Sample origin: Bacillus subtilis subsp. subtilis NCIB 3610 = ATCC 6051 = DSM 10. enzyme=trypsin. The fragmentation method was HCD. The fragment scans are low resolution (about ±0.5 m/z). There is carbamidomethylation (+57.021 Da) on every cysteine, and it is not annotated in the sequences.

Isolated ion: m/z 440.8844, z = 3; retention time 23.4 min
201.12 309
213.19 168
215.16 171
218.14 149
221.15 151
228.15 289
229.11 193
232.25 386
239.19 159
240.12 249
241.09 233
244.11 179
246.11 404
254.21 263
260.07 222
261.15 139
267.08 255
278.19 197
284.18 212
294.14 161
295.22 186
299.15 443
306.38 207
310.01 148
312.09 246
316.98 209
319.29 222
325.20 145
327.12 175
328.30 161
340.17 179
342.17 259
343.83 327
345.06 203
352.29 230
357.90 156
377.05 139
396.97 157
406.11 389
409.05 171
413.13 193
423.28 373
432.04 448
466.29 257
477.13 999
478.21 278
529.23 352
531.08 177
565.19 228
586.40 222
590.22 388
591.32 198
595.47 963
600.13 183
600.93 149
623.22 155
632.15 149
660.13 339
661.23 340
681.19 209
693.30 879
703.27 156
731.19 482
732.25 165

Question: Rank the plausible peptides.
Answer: MNREEALACVK [0.99]

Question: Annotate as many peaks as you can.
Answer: y4+ = 477.13 | y10++ = 595.47 | b6+ = 731.19 | y2+ = 246.11 | y3+ = 406.11 | y5+ = 590.22 | y6+ = 661.23 | b5+ = 660.13 | y4+ isotope = 478.21 | y5+ isotope = 591.32 | b4+ = 531.08 | b6+ isotope = 732.25

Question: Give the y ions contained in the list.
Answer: y2, y3, y4, y5, y6 and y10.

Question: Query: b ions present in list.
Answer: b4, b5 and b6.

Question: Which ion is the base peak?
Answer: The identity of the m/z 477.13 peak is y4+: the last 4 residues (ACVK), charge 1+.